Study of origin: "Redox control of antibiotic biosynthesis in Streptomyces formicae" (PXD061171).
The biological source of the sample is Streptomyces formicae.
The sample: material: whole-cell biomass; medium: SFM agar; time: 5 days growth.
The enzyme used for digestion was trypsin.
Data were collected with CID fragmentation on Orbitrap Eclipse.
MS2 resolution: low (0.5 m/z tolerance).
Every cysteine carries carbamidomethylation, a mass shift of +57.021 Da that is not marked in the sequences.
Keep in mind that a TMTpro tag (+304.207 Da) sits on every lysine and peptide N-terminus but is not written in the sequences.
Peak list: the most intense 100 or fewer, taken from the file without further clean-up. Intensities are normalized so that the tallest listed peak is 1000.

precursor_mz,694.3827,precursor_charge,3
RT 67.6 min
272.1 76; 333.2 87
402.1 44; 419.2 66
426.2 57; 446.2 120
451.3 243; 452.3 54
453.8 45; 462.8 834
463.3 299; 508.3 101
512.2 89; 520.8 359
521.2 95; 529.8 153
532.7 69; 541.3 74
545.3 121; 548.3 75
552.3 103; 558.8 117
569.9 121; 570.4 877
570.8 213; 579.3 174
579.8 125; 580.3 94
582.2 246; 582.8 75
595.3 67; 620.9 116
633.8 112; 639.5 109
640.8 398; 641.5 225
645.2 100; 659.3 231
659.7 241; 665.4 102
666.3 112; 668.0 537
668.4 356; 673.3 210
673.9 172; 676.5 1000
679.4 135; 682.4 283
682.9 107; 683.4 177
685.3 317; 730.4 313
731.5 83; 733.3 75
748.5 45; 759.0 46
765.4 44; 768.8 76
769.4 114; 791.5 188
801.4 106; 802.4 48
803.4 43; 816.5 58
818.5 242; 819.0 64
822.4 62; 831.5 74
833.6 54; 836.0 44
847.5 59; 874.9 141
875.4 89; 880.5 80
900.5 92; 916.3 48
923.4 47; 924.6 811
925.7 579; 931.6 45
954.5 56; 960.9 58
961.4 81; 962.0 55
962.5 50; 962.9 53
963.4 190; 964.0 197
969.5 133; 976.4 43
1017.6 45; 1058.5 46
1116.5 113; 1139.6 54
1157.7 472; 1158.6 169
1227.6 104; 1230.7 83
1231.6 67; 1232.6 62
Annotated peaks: y3 (333.2) | y4 (446.2) | y5 (545.3) | y7 (673.3) | y8 (730.4) | y9 (801.4) | y10 (900.5) | b9^2+ (640.8) | b10^2+ (676.5) | b13^2+ (769.4) | b14^2+ (818.5) | b15^2+ (874.9) | b6-H2O (963.4) | y8 M+1 (731.5) | y9 M+1 (802.4)
Best candidate: SNQM(ox)SLTVVAGGAVITGR
Match confidence: strong
Modified residues: oxidation on M4
Molecular formula: C81[13C]7H154N24[15N]2O29S
Mass error: -0.4 ppm
Explained intensity: 20%
Bond coverage: 7 of 17
Neutral mass: 2080.126 Da